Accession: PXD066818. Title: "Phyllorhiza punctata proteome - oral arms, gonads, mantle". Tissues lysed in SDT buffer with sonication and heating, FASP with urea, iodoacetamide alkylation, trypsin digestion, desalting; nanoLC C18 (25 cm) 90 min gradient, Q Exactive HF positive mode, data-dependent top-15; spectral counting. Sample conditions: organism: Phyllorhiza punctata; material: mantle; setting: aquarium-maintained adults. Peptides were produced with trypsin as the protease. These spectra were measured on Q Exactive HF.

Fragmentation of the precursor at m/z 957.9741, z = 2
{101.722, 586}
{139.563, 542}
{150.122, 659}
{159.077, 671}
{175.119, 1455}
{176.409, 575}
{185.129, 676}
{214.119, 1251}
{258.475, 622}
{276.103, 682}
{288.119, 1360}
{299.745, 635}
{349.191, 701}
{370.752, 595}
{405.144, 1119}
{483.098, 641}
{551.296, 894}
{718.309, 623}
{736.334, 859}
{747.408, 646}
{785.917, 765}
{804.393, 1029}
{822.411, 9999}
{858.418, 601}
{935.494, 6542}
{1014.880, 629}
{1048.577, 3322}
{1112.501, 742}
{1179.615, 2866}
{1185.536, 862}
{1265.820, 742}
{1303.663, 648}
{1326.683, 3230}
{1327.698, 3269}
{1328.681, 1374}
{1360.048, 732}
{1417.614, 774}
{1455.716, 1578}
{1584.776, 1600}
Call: LAM(ox)QEFMILPTGASSFR (confidence 99%)
Chemical formula: C85H135N21O25S2
Calculated mass: 1913.9379 Da
Error: -2.2 ppm
Backbone bonds with an ion: 8 of 16
Interpreted peaks:
  175.119 y1+ +R
  822.411 y8+
  935.494 y9+ +L
  1048.577 y10+ +I
  1179.615 y11+ +M
  1326.683 y12+ +F
  1455.716 y13+ +E
  185.129 b2+ +LA
  736.334 b6+
  804.393 y8-H2O+
  159.077 int. TG
  276.103 int. M(ox)Q
  405.144 int. M(ox)QE